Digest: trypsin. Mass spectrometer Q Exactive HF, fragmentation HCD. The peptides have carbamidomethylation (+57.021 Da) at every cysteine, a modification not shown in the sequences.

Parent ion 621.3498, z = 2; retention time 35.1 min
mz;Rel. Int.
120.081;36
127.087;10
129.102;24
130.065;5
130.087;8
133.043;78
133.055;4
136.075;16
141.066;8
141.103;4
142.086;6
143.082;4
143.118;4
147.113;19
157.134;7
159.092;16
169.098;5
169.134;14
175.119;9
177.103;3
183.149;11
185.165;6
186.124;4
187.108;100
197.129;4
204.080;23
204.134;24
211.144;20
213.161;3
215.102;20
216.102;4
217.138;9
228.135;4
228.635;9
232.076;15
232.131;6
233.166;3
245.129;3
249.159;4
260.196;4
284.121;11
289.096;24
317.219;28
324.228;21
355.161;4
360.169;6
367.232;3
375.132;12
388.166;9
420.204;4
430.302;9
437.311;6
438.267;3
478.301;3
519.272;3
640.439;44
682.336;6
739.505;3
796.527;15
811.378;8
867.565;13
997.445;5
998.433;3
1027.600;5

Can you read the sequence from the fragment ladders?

Neutral mass 1240.685 Da (precursor m/z 621.3498, 2+).

y series | from C-terminus | start H2O + H+ (19.018):
y1 147.113: +128.095 = K
y2 204.134: +57.021 = G
y3 317.219: +113.085 = L/I
y4 430.302: +113.083 = L/I
y6 640.439: +210.137 = perhaps L/I + P (order unknown)
y7 739.505: +99.066 = V
y8 796.527: +57.022 = G
y9 867.565: +71.038 = A
y10 1027.600: +160.035 = C(+57.02)
The whole peptide (MH+) lies 214.09 above the last y ion, matching perhaps D + V (order unknown)

b ladder, read from the N-terminal end, beginning with a proton (1.007):
b2 215.102: +214.095 = perhaps D + V (order unknown)
b3 375.132: +160.030 = C(+57.02)

Together the steps give (214.095 Da)CAGV(210.137 Da)LLGK, with each open stretch written as its mass. Read L as L or I.

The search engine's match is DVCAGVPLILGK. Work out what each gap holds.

214.095 = DV (calculated 214.095)
210.137 = PL (calculated 210.137)
The whole peptide comes to 1240.685 Da, against 1240.685 measured.

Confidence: 0.99
Ions assigned: 129.102 y1-H2O | 130.087 y1-NH3 | 133.043 immonium C(cam) | 147.113 y1 | 186.124 y2-H2O | 187.108 a2 | 204.134 y2 | 215.102 b2 | 228.135 internal AGV | 289.096 internal CAG | 317.219 y3 | 324.228 internal PLI | 367.232 internal GVPL | 375.132 b3 | 388.166 internal VCAG | 430.302 y4 | 437.311 internal PLIL | 640.439 y6 | 739.505 y7 | 796.527 y8 | 867.565 y9 | 1027.600 y10
Another precursor seems to contribute: IMWEYVGMGR, 2+, precursor 621.29. Ions: 175.119 y1 | 245.129 b2 | 420.204 y4 | 519.272 y5 | 682.336 y6 | 811.378 y7